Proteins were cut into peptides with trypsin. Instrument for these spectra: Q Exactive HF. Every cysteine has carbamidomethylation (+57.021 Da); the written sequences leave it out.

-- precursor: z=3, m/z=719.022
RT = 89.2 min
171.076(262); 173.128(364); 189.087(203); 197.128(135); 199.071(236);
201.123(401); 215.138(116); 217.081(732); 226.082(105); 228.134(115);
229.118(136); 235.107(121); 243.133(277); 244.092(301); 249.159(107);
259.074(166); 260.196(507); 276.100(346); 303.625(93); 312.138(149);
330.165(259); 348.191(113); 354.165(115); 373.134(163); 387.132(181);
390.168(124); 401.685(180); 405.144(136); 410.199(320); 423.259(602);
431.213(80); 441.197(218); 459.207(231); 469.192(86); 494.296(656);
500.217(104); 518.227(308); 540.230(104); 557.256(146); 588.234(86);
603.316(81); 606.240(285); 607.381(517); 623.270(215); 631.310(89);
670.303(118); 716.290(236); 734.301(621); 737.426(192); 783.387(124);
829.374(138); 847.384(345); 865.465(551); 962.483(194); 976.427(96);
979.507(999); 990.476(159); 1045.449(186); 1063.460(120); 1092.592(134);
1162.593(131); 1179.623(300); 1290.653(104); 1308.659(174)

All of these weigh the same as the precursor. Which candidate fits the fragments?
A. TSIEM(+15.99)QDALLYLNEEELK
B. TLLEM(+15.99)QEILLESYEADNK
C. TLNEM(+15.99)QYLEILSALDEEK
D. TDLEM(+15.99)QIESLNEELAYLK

Answer: D
The b and y ion matches total 3 for A, 1 for B, 1 for C and 17 for D.

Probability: 0.99
Fragment assignments: 173.128 SL-CO internal, 189.087 a2, 199.071 b2-H2O, 201.123 SL internal, 215.138 LE-CO internal, 217.081 b2, 226.082 NE-H2O internal, 228.134 LN internal, 229.118 DL internal, 235.107 AY internal, 243.133 LE internal, 244.092 NE internal, 260.196 y2, 276.100 M(+15.99)Q internal, 330.165 b3, 348.191 LAY internal, 373.134 NEE internal, 387.132 EM(+15.99)Q-H2O internal, 390.168 LEM(+15.99) internal, 405.144 EM(+15.99)Q internal, 423.259 y3, 431.213 a4, 441.197 b4-H2O, 459.207 b4, 494.296 y4, 518.227 LEM(+15.99)Q internal, 588.234 b5-H2O, 606.240 b5, 607.381 y5, 670.303 b6-CH4SO, 716.290 b6-H2O, 734.301 b6, 783.387 b7-CH4SO, 829.374 b7-H2O, 847.384 b7, 865.465 y7, 962.483 y8-NH3, 976.427 b8, 979.507 y8, 1045.449 b9-H2O, 1063.460 b9, 1092.592 y9, 1162.593 y10-NH3, 1179.623 y10, 1290.653 y11-H2O, 1308.659 y11